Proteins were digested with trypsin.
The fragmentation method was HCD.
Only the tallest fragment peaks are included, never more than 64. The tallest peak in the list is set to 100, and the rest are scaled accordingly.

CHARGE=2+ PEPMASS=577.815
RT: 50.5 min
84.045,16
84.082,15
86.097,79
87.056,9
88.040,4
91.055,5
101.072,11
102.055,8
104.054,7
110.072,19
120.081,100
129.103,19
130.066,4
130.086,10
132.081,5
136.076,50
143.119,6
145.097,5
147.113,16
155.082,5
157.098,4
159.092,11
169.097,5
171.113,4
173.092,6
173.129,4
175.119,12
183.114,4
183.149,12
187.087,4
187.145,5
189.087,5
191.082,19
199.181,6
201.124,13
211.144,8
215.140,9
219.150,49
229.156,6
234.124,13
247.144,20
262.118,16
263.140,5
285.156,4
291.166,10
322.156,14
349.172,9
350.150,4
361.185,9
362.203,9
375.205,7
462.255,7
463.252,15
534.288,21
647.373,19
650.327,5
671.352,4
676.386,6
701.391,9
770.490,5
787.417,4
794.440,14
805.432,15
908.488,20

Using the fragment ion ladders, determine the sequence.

Precursor m/z 577.815 at 2+ works out to 1153.615 Da neutral mass.

y series, read from the C-terminus, beginning at water plus a proton (19.018):
y1 147.113: +128.095 = K
y3 291.166: +144.053 = a gap that may be G + S (this step gives no order)
y4 362.203: +71.037 = A
y5 463.252: +101.049 = T
y6 534.288: +71.036 = A
y7 647.373: +113.085 = L/I
y8 794.440: +147.067 = F
y9 908.488: +114.048 = N
Step from the last y ion to MH+: 246.13 = a gap that may be F + V (this step gives no order)

From a start of one proton (1.007), the b ions read from the N-terminal end:
b2 247.144: +246.137 = a gap that may be F + V (this step gives no order)
b3 361.185: +114.041 = N

Partial sequence: <246.137>NFLATA<144.053>K. L stands for leucine or isoleucine, which have the same mass.

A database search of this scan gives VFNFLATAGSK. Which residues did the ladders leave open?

Gap 246.137 -> VF (246.137)
Gap 144.053 -> GS (144.053)
Total: 1153.613 Da calculated, 1153.615 Da from the precursor.

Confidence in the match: 99%
Peak labels: immonium K-NH3 = 84.082; immonium L/I = 86.097; immonium N = 87.056; immonium F = 120.081; y1-H2O = 129.103; y1-NH3 = 130.086; internal AT-CO = 145.097; y1 = 147.113; internal AT-H2O = 155.082; internal AT = 173.092; a2 = 219.150; internal FN-CO = 234.124; b2 = 247.144; internal FN = 262.118; y3 = 291.166; b3 = 361.185; y4 = 362.203; internal NFL = 375.205; y5 = 463.252; y6 = 534.288; y7 = 647.373; y8 = 794.440; y9 = 908.488